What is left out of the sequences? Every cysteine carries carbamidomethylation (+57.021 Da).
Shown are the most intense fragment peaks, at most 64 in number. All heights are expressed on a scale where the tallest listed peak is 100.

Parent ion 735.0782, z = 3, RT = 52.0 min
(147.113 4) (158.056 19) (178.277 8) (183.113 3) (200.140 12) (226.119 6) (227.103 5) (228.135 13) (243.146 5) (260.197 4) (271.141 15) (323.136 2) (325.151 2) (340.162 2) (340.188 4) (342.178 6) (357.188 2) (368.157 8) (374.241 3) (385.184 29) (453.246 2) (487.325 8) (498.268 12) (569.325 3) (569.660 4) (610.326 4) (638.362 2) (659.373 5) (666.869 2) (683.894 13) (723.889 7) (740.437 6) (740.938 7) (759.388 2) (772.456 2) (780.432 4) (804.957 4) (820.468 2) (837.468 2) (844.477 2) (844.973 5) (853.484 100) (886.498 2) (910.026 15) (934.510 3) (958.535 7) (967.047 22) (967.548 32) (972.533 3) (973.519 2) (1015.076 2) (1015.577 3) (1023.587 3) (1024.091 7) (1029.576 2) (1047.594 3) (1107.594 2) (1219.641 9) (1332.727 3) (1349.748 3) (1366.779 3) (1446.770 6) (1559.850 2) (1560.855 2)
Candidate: [Carbamyl]-NINLPEIPRNINIGDLNIK
Conf.: strong
Formula: C96H163N29O30; Calculated monoisotopic mass: 2202.2121 Da; Explained intensity: 81%; Backbone bonds with an ion: 14 of 18; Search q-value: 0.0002; Residues the ladder does not order: P8-I11, G14-D15
Fragment assignments:
(147.113 4) [y1] (158.056 19) [b1] (178.277 8) [?] (183.113 3) [?] (200.140 12) [int(IN-28)] (226.119 6) [?] (227.103 5) [int(PE)] (228.135 13) [int(IN)] (243.146 5) [a2] (260.197 4) [y2] (271.141 15) [b2] (323.136 2) [?] (325.151 2) [?] (340.162 2) [?] (340.188 4) [int(LPE)] (342.178 6) [int(NIN)] (357.188 2) [a3] (368.157 8) [b3-17] (374.241 3) [y3] (385.184 29) [b3] (453.246 2) [?] (487.325 8) [y4] (498.268 12) [b4] (569.325 3) [?] (569.660 4) [?] (610.326 4) [?] (638.362 2) [?] (659.373 5) [y6] (666.869 2) [?] (683.894 13) [y12^2] (723.889 7) [?] (740.437 6) [y13^2] (740.938 7) [y13^2 M+1] (759.388 2) [?] (772.456 2) [y7] (780.432 4) [?] (804.957 4) [y14^2] (820.468 2) [?] (837.468 2) [?] (844.477 2) [y15-18^2] (844.973 5) [y15-17^2] (853.484 100) [y15^2] (886.498 2) [y8] (910.026 15) [y16^2] (934.510 3) [?] (958.535 7) [y17-17^2] (967.047 22) [y17^2] (967.548 32) [y17^2 M+1] (972.533 3) [?] (973.519 2) [?] (1015.076 2) [y18-17^2] (1015.577 3) [y18-17^2 M+1] (1023.587 3) [y18^2] (1024.091 7) [y18^2 M+1] (1029.576 2) [?] (1047.594 3) [?] (1107.594 2) [?] (1219.641 9) [?] (1332.727 3) [?] (1349.748 3) [y12-17] (1366.779 3) [y12] (1446.770 6) [?] (1559.850 2) [?] (1560.855 2) [?]

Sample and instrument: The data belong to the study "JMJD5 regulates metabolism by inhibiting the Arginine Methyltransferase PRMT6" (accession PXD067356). The study's record names Homo sapiens and Mus musculus. Conditions of this sample: genotype: JMJD5 wild type. Digest: trypsin. The spectra come from Orbitrap Fusion Lumos, and fragmentation was by HCD.